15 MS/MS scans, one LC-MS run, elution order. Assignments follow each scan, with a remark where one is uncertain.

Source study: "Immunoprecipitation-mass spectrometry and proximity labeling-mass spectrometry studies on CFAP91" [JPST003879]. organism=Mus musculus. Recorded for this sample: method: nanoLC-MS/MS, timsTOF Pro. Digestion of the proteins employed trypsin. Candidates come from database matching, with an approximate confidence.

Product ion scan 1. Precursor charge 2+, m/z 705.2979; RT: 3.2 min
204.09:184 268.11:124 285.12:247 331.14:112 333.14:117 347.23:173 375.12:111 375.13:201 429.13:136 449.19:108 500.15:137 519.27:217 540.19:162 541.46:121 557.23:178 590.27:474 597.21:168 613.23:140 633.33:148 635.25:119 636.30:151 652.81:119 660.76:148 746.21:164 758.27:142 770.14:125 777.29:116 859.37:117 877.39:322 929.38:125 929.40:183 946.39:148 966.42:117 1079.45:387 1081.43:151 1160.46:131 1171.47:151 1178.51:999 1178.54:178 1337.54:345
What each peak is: y3 at 347.23, y5 at 519.27, y6 at 633.33, y8 at 877.39, y10 at 1079.45, y11 at 1178.51, b3 at 331.14, b7 at 777.29, y8-H2O at 859.37, y12-H2O++ at 660.76, C(cam)VD internal at 375.13
Call: AC(cam)VDSN(deam)ENGDLSK - tentative, 60%; AC(cam)VDSNEN(deam)GDLSK - tentative, 40%
The fragments leave the site open.

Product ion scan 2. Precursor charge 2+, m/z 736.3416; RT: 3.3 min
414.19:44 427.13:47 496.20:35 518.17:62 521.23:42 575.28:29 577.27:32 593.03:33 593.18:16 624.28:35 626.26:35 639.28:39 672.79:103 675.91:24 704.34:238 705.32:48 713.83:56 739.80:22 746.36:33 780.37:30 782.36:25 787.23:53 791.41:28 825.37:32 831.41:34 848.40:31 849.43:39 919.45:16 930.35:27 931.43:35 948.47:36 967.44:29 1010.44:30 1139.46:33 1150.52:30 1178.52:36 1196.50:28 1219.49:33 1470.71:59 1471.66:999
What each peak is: y4 at 496.20, y5 at 624.28, y9 at 1010.44, y10 at 1196.50, b4 at 577.27, b7 at 848.40, b10 at 1178.52, y6-H2O at 705.32, y8-CH4SO at 831.41, p at 1471.66
Call: KFE(cam)DATVQSDM(ox)K - speculative, 30%

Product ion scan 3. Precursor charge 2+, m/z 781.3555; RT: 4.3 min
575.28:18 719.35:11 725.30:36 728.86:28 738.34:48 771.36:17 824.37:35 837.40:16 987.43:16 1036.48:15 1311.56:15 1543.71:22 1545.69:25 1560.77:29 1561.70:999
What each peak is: y4 at 575.28, y5 at 738.34, y6 at 837.40, y10 at 1311.56, b6 at 725.30, b7 at 824.37, b8 at 987.43, p at 1561.70
Call: HIDC(cam)AQVYQNE(cam)K - speculative, 35%

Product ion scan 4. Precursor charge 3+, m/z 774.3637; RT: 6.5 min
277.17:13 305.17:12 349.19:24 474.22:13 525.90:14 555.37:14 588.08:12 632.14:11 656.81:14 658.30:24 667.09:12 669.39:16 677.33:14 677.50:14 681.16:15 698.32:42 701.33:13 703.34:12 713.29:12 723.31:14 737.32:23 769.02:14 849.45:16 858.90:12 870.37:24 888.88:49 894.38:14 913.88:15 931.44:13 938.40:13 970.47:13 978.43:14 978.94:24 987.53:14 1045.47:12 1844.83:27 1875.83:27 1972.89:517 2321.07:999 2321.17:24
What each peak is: y7 at 849.45, y14++ at 888.88, y15 at 1875.83, y16 at 1972.89, y16+++ at 658.30, b2 at 349.19, b7++ at 474.22, y16-NH3++ at 978.43, p at 2321.07, PVC(cam)NQV internal at 698.32, PYLNQS internal at 703.34
Call: (cam)-YKPVC(cam)NQVEC(cam)HPYLNQSK - speculative, 35%

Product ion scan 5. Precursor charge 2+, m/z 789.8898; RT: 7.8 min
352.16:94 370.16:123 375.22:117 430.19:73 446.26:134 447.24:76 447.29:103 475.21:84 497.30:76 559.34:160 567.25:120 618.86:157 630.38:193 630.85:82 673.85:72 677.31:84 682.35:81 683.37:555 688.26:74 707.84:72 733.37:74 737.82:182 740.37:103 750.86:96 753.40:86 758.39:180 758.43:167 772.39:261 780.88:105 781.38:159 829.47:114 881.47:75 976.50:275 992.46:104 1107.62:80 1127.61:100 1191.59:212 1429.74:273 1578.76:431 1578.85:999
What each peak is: y3 at 375.22, y4 at 446.26, y5 at 559.34, y6 at 630.38, y7 at 758.43, y8 at 829.47, y9 at 976.50, y11 at 1191.59, y13++ at 682.35, b5 at 475.21, b4-H2O at 370.16, p-H2O++ at 780.88, p-NH3++ at 781.38
Call: (cam)-GTTASQM(ox)AQALALDK - fair, 70%

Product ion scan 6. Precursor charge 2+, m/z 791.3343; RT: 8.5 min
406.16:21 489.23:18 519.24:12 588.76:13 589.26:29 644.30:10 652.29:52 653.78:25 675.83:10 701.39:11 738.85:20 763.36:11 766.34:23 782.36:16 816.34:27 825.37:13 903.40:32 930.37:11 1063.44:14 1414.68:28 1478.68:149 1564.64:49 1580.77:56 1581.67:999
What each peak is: y4 at 489.23, y5 at 652.29, y6 at 766.34, y7 at 903.40, y8 at 1063.44, y9++ at 588.76, b3 at 406.16, b4 at 519.24, b6 at 816.34, b7 at 930.37, p at 1581.67
Call: FEELC(cam)HNYAQDR - good, 90%
Error: -8.7 ppm | Backbone bonds with an ion: 6 of 11 | Specificity: one end was not made by the enzyme | Order not fixed by the main ion series: F1-E3, A9-R12

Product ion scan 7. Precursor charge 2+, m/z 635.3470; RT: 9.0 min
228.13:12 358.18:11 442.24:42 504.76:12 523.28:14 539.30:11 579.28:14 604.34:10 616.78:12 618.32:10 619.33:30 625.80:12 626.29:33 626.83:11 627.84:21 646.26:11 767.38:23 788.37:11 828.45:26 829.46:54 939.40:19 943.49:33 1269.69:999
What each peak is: y5 at 618.32, y7 at 828.45, y8 at 943.49, b3 at 442.24, b4 at 539.30, p-NH3++ at 626.83, p at 1269.69
Call: (cam)-RLDPINLTDR - speculative, 35%

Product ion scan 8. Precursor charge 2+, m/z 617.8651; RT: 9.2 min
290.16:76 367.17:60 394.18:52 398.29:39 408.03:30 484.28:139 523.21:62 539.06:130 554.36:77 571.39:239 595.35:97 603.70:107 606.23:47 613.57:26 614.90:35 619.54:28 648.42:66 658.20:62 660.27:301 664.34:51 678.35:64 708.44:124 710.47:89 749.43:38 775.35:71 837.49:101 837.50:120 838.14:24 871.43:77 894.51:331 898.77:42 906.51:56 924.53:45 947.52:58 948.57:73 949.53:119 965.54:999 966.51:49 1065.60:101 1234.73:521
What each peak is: nothing assigned
Call: not identified

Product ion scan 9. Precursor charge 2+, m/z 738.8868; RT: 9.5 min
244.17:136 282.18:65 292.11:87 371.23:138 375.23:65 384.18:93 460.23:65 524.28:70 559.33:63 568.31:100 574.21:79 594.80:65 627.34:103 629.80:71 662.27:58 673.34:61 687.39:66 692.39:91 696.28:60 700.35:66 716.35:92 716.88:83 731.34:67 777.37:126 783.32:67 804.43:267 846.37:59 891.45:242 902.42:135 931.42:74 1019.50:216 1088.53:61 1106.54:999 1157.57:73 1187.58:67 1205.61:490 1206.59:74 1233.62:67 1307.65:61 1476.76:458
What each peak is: y7 at 804.43, y8 at 891.45, y9 at 1019.50, y10 at 1106.54, y11 at 1205.61, b3 at 371.23, b8 at 902.42, y10-H2O at 1088.53, y11-NH3++ at 594.80, b5-H2O at 568.31, a2 at 244.17, p at 1476.76
Call: (cam)-TLVSQSNDLSSLR - fair, 70%

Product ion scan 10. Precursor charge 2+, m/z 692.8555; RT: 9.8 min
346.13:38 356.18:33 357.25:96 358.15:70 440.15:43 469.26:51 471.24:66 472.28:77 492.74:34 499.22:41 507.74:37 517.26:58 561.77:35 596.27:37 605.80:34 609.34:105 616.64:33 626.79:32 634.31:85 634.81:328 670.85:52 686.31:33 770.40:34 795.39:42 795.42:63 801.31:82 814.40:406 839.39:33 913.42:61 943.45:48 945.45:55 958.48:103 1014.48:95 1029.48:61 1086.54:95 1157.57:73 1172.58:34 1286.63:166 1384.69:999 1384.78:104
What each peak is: y3 at 357.25, y4 at 472.28, y5 at 609.34, y6 at 795.42, y7 at 958.48, y8 at 1086.54, y9 at 1157.57, b7 at 913.42, y7-NH3++ at 471.24, y10-H2O++ at 634.31, y10-NH3++ at 634.81, p at 1384.69
Call: VQAQYWHDPIK - firm, 99%
Error: +2.1 ppm | Backbone bonds with an ion: 7 of 10 | Specificity: one end was not made by the enzyme | Order not fixed by the main ion series: V1-Q2, P9-K11

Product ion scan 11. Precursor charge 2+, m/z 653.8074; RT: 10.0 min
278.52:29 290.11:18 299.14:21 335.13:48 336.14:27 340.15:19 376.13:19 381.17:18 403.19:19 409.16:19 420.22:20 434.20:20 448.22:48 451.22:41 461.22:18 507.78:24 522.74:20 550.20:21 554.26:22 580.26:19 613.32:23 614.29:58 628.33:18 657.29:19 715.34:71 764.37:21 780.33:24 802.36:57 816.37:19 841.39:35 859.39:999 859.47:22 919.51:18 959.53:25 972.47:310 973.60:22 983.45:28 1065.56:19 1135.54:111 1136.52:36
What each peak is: y3 at 451.22, y4 at 614.29, y5 at 715.34, y6 at 802.36, y7 at 859.39, y8 at 972.47, y9 at 1135.54, b3 at 335.13, b4 at 448.22, y3-NH3 at 434.20, y7-H2O at 841.39, a4 at 420.22
Call: (cam)-GGYIGSTYFER - fair, 70%

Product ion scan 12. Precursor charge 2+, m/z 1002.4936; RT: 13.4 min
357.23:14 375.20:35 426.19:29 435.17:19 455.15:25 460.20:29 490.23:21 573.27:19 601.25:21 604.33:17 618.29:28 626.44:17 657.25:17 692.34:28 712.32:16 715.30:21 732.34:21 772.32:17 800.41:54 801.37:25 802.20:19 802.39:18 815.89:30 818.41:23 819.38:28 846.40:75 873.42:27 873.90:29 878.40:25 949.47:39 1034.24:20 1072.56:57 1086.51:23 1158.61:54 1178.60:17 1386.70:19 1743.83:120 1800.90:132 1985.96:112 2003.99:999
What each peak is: y7 at 800.41, y11 at 1158.61, y13 at 1386.70, y17 at 1743.83, b3 at 375.20, b4 at 490.23, b6 at 618.29, b8 at 846.40, b6-NH3 at 601.25, b7-H2O at 715.30, b11-NH3 at 1086.51, a8 at 818.41, p at 2003.99
Call: IFNN(deam)GADLSGITEENAPLK - good, 90%
Error: -6.0 ppm | Backbone bonds with an ion: 6 of 18 | Order not fixed by the main ion series: I1-F2, G5-A6, D7-L8, S9-T12, E13-K19

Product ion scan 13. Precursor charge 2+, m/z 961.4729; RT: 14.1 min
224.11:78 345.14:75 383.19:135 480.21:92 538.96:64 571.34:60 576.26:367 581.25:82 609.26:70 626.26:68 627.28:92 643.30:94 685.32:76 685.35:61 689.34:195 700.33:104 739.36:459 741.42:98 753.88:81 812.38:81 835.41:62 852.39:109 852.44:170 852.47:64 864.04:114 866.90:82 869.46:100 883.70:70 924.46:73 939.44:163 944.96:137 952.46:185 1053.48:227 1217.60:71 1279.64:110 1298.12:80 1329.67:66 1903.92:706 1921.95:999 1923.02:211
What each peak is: y5 at 576.26, y6 at 689.34, y7 at 852.39, y8 at 939.44, y9 at 1053.48, y11 at 1279.64, y14++ at 812.38, b5 at 643.30, b7 at 869.46, b3-NH3 at 383.19, b5-NH3 at 626.26, b6-NH3 at 739.36, b7-NH3 at 852.44, b11-NH3 at 1329.67, p-H2O++ at 952.46, TQD internal at 345.14
Call: (cam)-QLTQDLLNSYIENEGK - speculative, 35%

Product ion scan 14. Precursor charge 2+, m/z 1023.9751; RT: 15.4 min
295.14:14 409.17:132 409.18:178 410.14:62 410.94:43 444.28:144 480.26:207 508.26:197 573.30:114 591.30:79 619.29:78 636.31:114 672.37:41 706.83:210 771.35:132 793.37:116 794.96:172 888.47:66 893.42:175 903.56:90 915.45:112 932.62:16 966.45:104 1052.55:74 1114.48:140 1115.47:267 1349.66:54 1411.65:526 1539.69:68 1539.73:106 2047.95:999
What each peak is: y9 at 1114.48, y12 at 1411.65, y13 at 1539.73, y15++ at 893.42, b3 at 409.18, b4 at 508.26, b5 at 636.31, b5-NH3 at 619.29, a4 at 480.26
Call: (cam)-GFFVQPTVFSNVTDEM(ox)R - tentative, 40%

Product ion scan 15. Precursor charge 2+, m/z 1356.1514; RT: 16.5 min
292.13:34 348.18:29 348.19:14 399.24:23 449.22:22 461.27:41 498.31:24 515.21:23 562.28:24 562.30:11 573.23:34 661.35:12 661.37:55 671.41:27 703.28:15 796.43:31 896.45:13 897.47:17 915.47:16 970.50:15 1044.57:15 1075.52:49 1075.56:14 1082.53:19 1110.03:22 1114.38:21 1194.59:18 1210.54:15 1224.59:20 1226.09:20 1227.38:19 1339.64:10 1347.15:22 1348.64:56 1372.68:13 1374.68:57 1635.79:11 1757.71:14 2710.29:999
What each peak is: y3 at 348.19, y4 at 461.27, y6 at 671.41, y8 at 915.47, y9 at 1075.52, y12 at 1372.68, y20++ at 1224.59, b3 at 449.22, b4 at 562.30, b5 at 661.37, b13 at 1635.79, y8-H2O at 897.47, p-NH3++ at 1347.15, p at 2710.29
Call: YVWLVYEQEQPLSC(cam)DEPILSNK at M+1 - fair, 80%; YVWLVYEQ(deam)EQPLSC(cam)DEPILSNK - speculative, 5%
The extra dalton could be deamidation or an isotope peak.